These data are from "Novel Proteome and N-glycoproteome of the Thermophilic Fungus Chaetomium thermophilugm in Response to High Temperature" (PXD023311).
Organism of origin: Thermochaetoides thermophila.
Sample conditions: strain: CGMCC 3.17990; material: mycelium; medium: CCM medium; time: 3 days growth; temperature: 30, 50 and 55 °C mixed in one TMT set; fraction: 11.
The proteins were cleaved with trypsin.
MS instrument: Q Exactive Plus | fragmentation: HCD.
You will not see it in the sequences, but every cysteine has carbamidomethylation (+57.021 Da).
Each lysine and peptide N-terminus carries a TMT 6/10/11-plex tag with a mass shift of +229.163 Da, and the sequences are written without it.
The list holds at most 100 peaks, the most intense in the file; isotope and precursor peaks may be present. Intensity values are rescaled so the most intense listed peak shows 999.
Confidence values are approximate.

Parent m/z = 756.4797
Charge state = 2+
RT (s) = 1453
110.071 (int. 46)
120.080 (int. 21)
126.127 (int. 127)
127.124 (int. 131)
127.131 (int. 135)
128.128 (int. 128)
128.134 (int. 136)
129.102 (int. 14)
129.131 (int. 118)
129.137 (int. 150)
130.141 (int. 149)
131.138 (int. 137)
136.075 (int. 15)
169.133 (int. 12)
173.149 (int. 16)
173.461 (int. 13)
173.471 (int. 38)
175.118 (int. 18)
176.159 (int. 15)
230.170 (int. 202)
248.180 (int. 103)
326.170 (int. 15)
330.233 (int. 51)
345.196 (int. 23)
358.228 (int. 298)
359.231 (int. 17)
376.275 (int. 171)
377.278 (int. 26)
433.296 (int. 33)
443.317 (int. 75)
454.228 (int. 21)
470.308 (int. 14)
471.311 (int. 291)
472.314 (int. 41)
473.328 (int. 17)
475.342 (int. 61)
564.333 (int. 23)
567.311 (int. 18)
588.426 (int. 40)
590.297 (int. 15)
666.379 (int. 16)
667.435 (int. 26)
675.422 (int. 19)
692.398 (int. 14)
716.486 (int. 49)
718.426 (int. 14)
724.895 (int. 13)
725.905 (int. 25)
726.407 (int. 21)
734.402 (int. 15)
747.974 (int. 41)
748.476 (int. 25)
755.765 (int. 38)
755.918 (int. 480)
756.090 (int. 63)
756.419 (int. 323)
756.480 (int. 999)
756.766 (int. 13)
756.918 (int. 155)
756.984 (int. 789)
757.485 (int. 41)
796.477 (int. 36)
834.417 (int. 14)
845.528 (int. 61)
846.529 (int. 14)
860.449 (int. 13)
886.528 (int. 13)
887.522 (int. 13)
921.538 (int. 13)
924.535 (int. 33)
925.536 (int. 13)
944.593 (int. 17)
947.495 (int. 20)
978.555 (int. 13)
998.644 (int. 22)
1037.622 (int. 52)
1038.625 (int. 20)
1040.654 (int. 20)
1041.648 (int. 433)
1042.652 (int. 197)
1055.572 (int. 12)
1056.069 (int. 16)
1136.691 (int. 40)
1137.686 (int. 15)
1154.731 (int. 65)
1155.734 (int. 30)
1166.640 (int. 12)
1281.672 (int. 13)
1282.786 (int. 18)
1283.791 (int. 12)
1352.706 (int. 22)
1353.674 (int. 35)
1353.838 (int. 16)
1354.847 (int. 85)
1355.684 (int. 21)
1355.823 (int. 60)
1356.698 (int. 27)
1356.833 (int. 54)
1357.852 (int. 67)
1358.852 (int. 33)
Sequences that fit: {"QIPVEQLVK": "very high, 99%"}
Modified residues: only the fixed ones | Elemental formula: C64[13C]8H124N14[15N]2O18 | Mass error: -2.7 ppm | Explained intensity: 70% | Backbone bonds with an ion: 8 of 8 | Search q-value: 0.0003 | From protein: Putative microtubule binding protein (CTHT_0022150, G0S410) | Residues: 77-85 | Organism: Chaetomium thermophilum | Precursor neutral mass: 1510.945 Da | Order not shown by the fragments: none
Interpreted peaks: 756.480 prec^2+, 756.984 prec^2+ M+1, 1041.648 y7, 358.228 b1, 471.311 b2, 230.170 cleaved tag, 1042.652 y7 M+1, 376.275 y1, 129.137 reporter, 130.141 reporter, 131.138 reporter, 128.134 reporter, 127.131 reporter, 127.124 reporter, 128.128 reporter, 126.127 reporter, 129.131 reporter, 443.317 a2, 1154.731 y8, 845.528 y5, 475.342 y2, 1037.622 b7, 330.233 a1, 716.486 y4, 472.314 b2 M+1, 757.485 prec^2+ M+2, 1136.691 b8, 588.426 y3, 796.477 b5, 924.535 b6, 1155.734 y8 M+1, 667.435 b4, 377.278 y1 M+1, 454.228 internal-PVEQ, 1038.625 b7 M+1, 567.311 internal-PVEQL, 944.593 y6, 359.231 b1 M+1, 666.379 internal-PVEQLV, 326.170 internal-PVE, 1137.686 b8 M+1, 846.529 y5 M+1, 925.536 b6 M+1